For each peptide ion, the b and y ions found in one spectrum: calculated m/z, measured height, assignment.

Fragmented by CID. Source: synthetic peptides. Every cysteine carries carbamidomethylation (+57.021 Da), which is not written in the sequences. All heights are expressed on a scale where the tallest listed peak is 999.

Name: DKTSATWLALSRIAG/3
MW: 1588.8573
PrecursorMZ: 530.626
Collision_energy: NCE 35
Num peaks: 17
344.211 12 y7^2
395.690 23 b7^2
400.753 23 y8^2
416.262 70 y4
452.232 93 b8^2
487.751 105 b9^2
493.793 139 y9^2
503.294 116 y5
544.293 46 b10^2
587.809 70 b11^2
616.378 58 y6
665.859 221 b12^2
673.875 12 y13^2
687.415 46 y7
722.401 999 b13^2
757.920 35 b14^2
790.373 12 b7

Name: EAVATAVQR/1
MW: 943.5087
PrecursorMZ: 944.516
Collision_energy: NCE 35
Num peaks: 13
300.155 20 b3
303.178 20 y2
371.193 50 b4
402.246 30 y3
472.240 50 b5
473.283 90 y4
543.277 210 b6
574.331 70 y5
642.346 90 b7
645.368 60 y6
744.436 50 y7
770.404 20 b8
815.473 999 y8

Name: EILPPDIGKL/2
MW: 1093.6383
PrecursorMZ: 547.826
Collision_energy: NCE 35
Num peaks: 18
243.134 150 b2
260.197 20 y2
317.218 110 y3
356.218 170 b3
370.221 999 y7^2
426.763 180 y8^2
430.302 100 y4
453.271 20 b4
482.279 210 b9^2
483.305 120 y9^2
642.382 110 y6
665.350 40 b6
739.435 969 y7
778.435 30 b7
835.456 30 b8
852.519 170 y8
963.551 20 b9
965.603 20 y9

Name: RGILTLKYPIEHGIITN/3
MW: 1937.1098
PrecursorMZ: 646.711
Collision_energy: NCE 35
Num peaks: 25
234.108 110 y2
347.193 60 y3
392.203 10 y7^2
440.298 30 b4
448.745 10 y8^2
460.277 30 y4
473.298 390 b8^2
497.272 50 y9^2
517.298 20 y5
521.824 190 b9^2
541.346 50 b5
578.366 30 b10^2
578.803 140 y10^2
654.430 200 b6
711.417 220 b12^2
739.928 100 b13^2
782.525 320 b7
783.400 120 y7
796.470 659 b14^2
853.012 999 b15^2
896.484 20 y8
903.535 280 b16^2
945.588 100 b8
993.536 280 y9
1156.600 70 y10

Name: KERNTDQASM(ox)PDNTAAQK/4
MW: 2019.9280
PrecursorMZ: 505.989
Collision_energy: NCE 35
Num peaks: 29
259.650 12 y5^2
316.672 25 y6^2
344.169 12 b9^3
346.208 99 y3
372.685 74 b6^2
393.180 123 b10^3
414.246 136 b3
417.246 210 y4
422.712 419 y8^2
436.715 37 b7^2
463.874 851 b12^3
472.233 111 b8^2
496.229 12 y9^2
515.749 136 b9^2
518.293 148 y5
535.570 542 b14^3
559.250 74 b15^3
582.929 49 b16^3
589.267 999 b10^2
625.615 74 b17^3
631.618 12 y17^3
632.336 530 y6
695.307 148 b12^2
696.807 37 y13^2
744.363 25 b6
752.328 37 b13^2
802.852 25 b14^2
838.371 37 b15^2
844.416 210 y8

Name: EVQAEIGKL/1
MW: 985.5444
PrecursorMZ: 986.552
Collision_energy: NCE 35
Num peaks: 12
317.218 30 y3
357.177 70 b3
428.214 150 b4
430.302 290 y4
557.257 470 b5
559.345 140 y5
630.382 210 y6
670.341 509 b6
727.362 250 b7
758.441 80 y7
855.457 999 b8
857.509 170 y8

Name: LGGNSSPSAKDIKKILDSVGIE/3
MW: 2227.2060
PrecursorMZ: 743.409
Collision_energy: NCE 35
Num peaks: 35
261.145 31 y2
318.166 46 y3
342.177 31 b4
417.234 15 y4
504.266 31 y5
516.241 31 b6
551.329 31 y10^2
607.871 215 y11^2
613.294 46 b7
619.293 46 y6
628.336 61 b13^2
692.383 46 b14^2
700.326 61 b8
729.432 31 y13^2
732.377 31 y7
748.925 31 b15^2
771.363 15 b9
805.467 215 b16^2
808.467 15 y15^2
845.461 46 y8
856.993 307 y16^2
862.981 323 b17^2
899.458 154 b10
900.509 246 y17^2
906.497 61 b18^2
944.025 246 y18^2
956.031 953 b19^2
973.556 46 y9
984.542 999 b20^2
1001.047 61 y19^2
1014.485 169 b11
1029.557 154 y20^2
1041.084 738 b21^2
1058.068 231 y21^2
1127.569 31 b12

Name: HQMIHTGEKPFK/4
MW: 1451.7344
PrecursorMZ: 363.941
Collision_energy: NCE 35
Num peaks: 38
147.113 130 y1
196.121 709 y3^2
199.086 30 b3^2
216.441 20 b5^3
216.795 100 y5^3
235.803 20 y6^3
250.123 30 b6^3
255.628 30 b4^2
260.168 60 y4^2
266.125 170 b2
269.485 30 y7^3
294.181 180 y2
312.145 40 b8^3
315.171 270 y8^3
324.689 370 y5^2
353.200 270 y6^2
354.843 999 b9^3
374.682 140 b6^2
387.194 100 b10^3
391.234 829 y3
396.546 50 y10^3
397.165 250 b3
403.724 619 y7^2
436.217 539 b11^3
439.232 100 y11^3
467.714 579 b8^2
472.253 320 y8^2
510.249 300 b4
519.329 90 y4
528.795 50 y9^2
531.761 270 b9^2
580.287 30 b10^2
594.316 20 y10^2
647.308 50 b5
648.372 50 y5
705.393 30 y6
806.441 10 y7
934.420 10 b8

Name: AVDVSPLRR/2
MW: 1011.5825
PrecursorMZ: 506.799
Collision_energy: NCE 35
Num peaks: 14
171.113 20 b2
175.119 70 y1
271.182 100 y4^2
286.140 90 b3
314.698 90 y5^2
364.232 999 y6^2
385.208 20 b4
421.746 110 y7^2
471.280 20 y8^2
472.240 30 b5
541.357 80 y4
628.389 50 y5
838.478 100 b8
842.484 10 y7

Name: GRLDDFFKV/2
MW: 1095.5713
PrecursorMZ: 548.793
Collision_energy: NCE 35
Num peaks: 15
214.130 11 b2
246.181 116 y2
279.138 11 b5^2
393.250 42 y3
426.206 21 b7^2
442.241 137 b4
490.253 315 b8^2
520.282 105 y8^2
540.318 400 y4
557.268 326 b5
655.345 74 y5
704.336 189 b6
851.405 999 b7
883.456 21 y7
979.500 84 b8

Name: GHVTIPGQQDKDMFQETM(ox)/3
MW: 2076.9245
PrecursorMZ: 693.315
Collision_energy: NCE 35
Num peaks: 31
267.101 100 y2
294.156 40 b3
395.204 20 b4
396.144 70 y3
459.743 30 b9^2
508.288 150 b5
517.257 10 b10^2
524.202 130 y4
580.734 10 y9^2
581.304 50 b11^2
605.341 50 b6
638.818 110 b12^2
644.763 60 y10^2
662.362 20 b7
671.271 110 y5
704.338 260 b13^2
777.872 589 b14^2
785.829 230 y13^2
790.421 30 b8
802.311 20 y6
841.901 599 b15^2
892.895 20 y15^2
906.423 899 b16^2
917.338 50 y7
918.479 490 b9
942.429 20 y16^2
956.947 999 b17^2
1033.506 20 b10
1045.433 10 y8
1160.460 20 y9
1161.601 10 b11

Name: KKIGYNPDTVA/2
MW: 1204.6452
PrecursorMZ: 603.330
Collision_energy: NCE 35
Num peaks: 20
189.123 20 y2
257.197 30 b2
290.171 30 y3
352.708 20 b6^2
370.281 40 b3
427.303 30 b4
458.748 80 b8^2
502.251 270 y5
509.272 240 b9^2
539.282 30 y10^2
558.806 999 b10^2
590.366 180 b5
616.294 40 y6
704.409 300 b6
801.462 10 b7
836.378 20 y8
916.489 240 b8
949.463 60 y9
1017.536 120 b9
1077.557 70 y10

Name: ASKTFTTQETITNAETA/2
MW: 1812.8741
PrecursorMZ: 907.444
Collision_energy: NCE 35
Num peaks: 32
287.171 30 b3
320.145 30 y3
388.219 30 b4
391.182 20 y4
505.225 50 y5
535.287 110 b5
606.273 380 y6
636.335 160 b6
655.335 20 b12^2
712.357 60 b13^2
719.357 220 y7
737.383 160 b7
747.875 180 b14^2
812.397 569 b15^2
820.405 170 y8
828.410 80 y15^2
862.921 689 b16^2
865.441 220 b8
871.926 150 y16^2
949.447 130 y9
994.484 310 b9
1077.506 180 y10
1095.532 230 b10
1178.554 160 y11
1208.616 999 b11
1279.601 130 y12
1309.663 250 b12
1423.706 160 b13
1426.670 40 y13
1494.743 160 b14
1527.717 50 y14
1623.786 60 b15

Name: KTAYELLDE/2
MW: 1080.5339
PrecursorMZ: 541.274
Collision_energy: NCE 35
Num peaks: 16
230.150 50 b2
263.087 500 y2
301.187 20 b3
376.171 130 y3
410.234 80 b7^2
464.250 140 b4
467.748 320 b8^2
489.255 230 y4
593.293 240 b5
618.298 120 y5
706.377 270 b6
781.361 50 y6
819.461 999 b7
852.399 60 y7
934.488 639 b8
953.446 20 y8